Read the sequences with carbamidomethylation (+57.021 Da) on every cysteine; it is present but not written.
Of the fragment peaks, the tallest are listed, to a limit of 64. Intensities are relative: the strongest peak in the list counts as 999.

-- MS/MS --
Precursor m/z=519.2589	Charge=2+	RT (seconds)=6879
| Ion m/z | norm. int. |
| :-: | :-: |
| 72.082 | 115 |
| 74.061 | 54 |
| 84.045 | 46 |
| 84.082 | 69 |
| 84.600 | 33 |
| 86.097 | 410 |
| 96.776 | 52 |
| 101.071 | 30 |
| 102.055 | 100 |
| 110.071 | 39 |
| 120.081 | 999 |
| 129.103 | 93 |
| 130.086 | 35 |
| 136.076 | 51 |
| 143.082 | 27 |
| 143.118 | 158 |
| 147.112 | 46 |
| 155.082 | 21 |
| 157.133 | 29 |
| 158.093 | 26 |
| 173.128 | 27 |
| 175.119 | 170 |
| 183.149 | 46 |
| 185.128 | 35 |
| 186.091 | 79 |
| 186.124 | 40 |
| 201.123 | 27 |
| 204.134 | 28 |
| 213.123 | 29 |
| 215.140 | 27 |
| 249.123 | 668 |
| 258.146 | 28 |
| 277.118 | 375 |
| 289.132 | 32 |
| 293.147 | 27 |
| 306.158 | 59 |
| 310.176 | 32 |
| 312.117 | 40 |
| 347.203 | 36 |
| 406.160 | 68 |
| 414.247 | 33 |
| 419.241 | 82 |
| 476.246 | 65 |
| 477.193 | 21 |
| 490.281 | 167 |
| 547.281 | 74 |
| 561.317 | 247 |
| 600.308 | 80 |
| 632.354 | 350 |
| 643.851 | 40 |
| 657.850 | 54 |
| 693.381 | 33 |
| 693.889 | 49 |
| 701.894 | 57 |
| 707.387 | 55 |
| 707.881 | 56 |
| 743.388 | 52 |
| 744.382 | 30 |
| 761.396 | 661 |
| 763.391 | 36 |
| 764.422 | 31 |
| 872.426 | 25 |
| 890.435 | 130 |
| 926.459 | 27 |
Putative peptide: FEEAAALMR (prob. 99%)
Mods: none; Explained intensity: 71%; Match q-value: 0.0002
Ion assignments: 84.045 E-H2O immonium, 86.097 L/I immonium, 102.055 E immonium, 120.081 F immonium, 143.082 internal AA, 157.133 internal AL-CO, 158.093 y1-NH3+, 175.119 y1+, 185.128 internal AL, 249.123 a2+, 277.118 b2+, 289.132 y2-NH3+, 306.158 y2+, 406.160 b3+, 419.241 y3+, 477.193 b4+, 490.281 y4+, 561.317 y5+, 632.354 y6+, 743.388 y7-H2O+, 761.396 y7+, 872.426 y8-H2O+, 890.435 y8+

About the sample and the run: Digestion protease: trypsin. MS instrument: Q Exactive | fragmentation: HCD.